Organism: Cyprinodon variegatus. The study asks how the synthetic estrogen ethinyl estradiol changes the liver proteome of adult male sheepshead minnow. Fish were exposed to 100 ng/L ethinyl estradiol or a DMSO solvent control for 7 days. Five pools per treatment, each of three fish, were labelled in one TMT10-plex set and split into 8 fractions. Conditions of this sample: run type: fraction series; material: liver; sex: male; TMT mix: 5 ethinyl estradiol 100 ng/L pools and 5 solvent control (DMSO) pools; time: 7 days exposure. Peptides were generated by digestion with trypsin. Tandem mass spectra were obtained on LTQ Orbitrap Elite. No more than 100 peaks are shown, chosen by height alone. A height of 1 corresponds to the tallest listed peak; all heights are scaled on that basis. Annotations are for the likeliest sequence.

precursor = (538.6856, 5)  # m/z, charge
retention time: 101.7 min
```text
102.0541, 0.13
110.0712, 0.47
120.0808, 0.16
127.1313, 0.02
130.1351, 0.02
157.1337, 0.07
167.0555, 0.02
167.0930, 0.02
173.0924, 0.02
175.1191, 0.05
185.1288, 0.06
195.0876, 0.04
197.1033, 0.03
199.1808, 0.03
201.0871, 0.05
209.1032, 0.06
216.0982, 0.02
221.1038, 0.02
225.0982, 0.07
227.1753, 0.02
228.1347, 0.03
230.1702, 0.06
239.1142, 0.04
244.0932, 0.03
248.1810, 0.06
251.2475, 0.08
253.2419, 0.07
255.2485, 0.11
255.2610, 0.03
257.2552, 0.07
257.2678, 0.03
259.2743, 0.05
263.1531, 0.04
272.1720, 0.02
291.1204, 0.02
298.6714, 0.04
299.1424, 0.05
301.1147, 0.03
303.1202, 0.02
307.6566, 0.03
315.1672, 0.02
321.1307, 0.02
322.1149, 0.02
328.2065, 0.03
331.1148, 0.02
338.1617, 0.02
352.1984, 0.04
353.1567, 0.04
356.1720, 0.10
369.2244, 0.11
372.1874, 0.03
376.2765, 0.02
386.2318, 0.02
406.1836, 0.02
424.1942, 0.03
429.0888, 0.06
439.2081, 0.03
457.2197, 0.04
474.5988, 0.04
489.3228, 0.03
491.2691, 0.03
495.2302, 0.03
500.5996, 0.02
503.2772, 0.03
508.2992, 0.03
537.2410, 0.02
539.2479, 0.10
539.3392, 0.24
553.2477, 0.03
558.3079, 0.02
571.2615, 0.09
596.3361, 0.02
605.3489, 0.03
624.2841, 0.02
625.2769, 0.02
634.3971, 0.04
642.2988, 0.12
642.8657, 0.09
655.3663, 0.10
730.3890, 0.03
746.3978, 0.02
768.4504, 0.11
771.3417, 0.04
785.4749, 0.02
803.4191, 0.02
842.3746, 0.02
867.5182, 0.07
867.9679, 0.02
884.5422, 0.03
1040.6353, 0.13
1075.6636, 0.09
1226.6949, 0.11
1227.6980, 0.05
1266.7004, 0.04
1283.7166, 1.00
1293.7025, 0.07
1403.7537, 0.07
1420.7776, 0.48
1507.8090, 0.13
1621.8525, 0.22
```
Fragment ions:
102.0541  immonium E
110.0712  immonium H
120.0808  immonium F
127.1313  reporter
130.1351  reporter
157.1337  internal AL-CO
167.0930  internal HG-CO
173.0924  internal AE-CO
175.1191  y1
185.1288  internal AL
195.0876  internal HG
197.1033  internal SH-CO
199.1808  internal LL-CO
201.0871  internal AE
209.1032  internal AH
216.0982  internal TN
221.1038  internal HT-H2O
225.0982  internal SH
227.1753  internal LL
228.1347  internal LN
239.1142  internal HT
244.0932  internal GGE
272.1720  y2
301.1147  internal GGEG
315.1672  internal LNS
338.1617  b3-H2O
352.1984  y3-NH3
353.1567  internal HTN
356.1720  b3
369.2244  y3
424.1942  internal AHTN
439.2081  b4-H2O
457.2197  b4
503.2772  y14^3+
508.2992  y4-NH3
553.2477  b5-H2O
571.2615  b5
605.3489  y11-NH3^2+
624.2841  b6-H2O
625.2769  b6-NH3
642.2988  b6
655.3663  y5-NH3
768.4504  y6-NH3
771.3417  b7
785.4749  y6
842.3746  b8
867.5182  y7-NH3
867.9679  y16^2+
884.5422  y7
1040.6353  y9
1226.6949  y11
1227.6980  y11 isotope
1266.7004  y12-NH3
1283.7166  y12
1403.7537  y13-NH3
1420.7776  y13
1507.8090  y14
1621.8525  y15
Top candidate: FAHTNAEALLNSHGGEGVVLFRPPR
Reliability: near certain, 99%
Modified residues: none
Molecular formula: C120H185N37O34
Calculated monoisotopic mass: 2688.3885 Da
Intensity explained: 72%
Backbone bonds with an ion: 18 of 24
Precursor neutral mass: 2688.392 Da